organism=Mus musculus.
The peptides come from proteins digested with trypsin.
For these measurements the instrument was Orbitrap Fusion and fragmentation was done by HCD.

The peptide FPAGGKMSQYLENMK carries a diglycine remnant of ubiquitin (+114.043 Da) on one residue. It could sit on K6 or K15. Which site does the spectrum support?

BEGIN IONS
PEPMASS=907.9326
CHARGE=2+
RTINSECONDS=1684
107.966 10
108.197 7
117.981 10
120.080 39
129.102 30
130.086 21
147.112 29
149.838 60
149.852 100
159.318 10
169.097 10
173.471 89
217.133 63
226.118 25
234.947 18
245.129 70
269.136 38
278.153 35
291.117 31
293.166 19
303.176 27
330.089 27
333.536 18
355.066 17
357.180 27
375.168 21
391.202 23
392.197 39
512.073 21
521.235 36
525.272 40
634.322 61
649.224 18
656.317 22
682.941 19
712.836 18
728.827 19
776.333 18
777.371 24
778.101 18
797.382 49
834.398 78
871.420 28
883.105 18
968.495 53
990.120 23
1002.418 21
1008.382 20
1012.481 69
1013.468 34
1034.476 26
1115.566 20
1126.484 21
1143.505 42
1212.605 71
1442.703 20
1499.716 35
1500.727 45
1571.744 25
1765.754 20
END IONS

With the modification at K6, the peptide reads FPAGGK(+114.04)MSQYLENMK. Putting the modification on K6 matches y5 at 634.322, y6 at 797.382 and y8 at 1012.481; putting it on K15 does not.

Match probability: 99%
Ion assignments:
m/z 120.08: immonium F
m/z 129.10: y1-H2O
m/z 130.09: y1-NH3
m/z 147.11: y1
m/z 217.13: a2
m/z 226.12: int PAG
m/z 245.13: b2
m/z 278.15: y2
m/z 357.18: int LEN
m/z 375.17: y3-NH3
m/z 392.20: y3
m/z 521.24: y4
m/z 634.32: y5
m/z 656.32: int PAGGK(+114.04)M
m/z 712.84: y11-H2O^2
m/z 777.37: y13-NH3^2
m/z 797.38: y6
m/z 834.40: y14^2
m/z 1012.48: y8
m/z 1126.48: y9-NH3
m/z 1143.51: y9
m/z 1442.70: y11
m/z 1499.72: y12
m/z 1500.73: y12 iso1